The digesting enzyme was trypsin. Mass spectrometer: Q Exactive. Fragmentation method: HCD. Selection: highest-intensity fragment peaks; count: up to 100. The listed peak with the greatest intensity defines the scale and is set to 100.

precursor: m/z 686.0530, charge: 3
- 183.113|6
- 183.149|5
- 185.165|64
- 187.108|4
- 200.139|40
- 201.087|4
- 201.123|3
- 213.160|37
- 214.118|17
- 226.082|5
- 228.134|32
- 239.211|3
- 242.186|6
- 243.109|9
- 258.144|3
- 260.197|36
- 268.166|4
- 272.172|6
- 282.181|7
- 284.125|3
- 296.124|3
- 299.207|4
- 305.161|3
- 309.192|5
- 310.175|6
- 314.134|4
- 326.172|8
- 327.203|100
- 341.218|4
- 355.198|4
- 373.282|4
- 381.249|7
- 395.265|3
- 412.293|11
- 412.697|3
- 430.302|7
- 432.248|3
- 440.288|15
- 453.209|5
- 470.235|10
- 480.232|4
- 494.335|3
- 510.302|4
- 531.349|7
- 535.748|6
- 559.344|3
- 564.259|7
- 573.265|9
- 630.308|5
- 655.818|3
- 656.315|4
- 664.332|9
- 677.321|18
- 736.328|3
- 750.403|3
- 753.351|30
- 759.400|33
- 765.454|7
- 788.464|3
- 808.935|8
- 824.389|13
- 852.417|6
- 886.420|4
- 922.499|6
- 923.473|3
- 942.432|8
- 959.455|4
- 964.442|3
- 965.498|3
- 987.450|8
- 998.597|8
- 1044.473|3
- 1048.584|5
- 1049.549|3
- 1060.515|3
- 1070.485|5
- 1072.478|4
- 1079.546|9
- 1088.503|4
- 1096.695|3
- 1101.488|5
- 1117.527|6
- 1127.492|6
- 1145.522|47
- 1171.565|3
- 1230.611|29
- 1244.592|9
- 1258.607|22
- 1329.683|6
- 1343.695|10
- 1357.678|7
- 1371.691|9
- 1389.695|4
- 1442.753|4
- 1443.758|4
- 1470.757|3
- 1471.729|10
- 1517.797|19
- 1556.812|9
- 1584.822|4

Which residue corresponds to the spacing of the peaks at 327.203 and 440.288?
The residue mass of leucine or isoleucine (L/I) is 113.084, which matches the gap of 113.085.

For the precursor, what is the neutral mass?
Subtract 1.00728 from the m/z and multiply the result by 3: 2055.137 Da.

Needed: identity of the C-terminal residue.
K = lysine.

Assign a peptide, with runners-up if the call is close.
LVNLVPSERPADAYTGILK
Match probability: 99%

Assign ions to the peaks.
a2 185.165 | b2 213.160 | y2-H2O 242.186 | y2 260.197 | internal-PAD 284.125 | internal-PSE-H2O 296.124 | a3 299.207 | b3-H2O 309.192 | b3-NH3 310.175 | internal-PSE 314.134 | b3 327.203 | y3 373.282 | y4-H2O 412.293 | y4 430.302 | b4 440.288 | internal-PSER 470.235 | y5 531.349 | y14-H2O++ 750.403 | y14++ 759.400 | y7 765.454 | y15++ 808.935 | y17++ 922.499 | y14 1517.797

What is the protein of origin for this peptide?
DNA-directed RNA polymerase (LMXM_24_1150, E9AWV7), residues 1216 to 1234.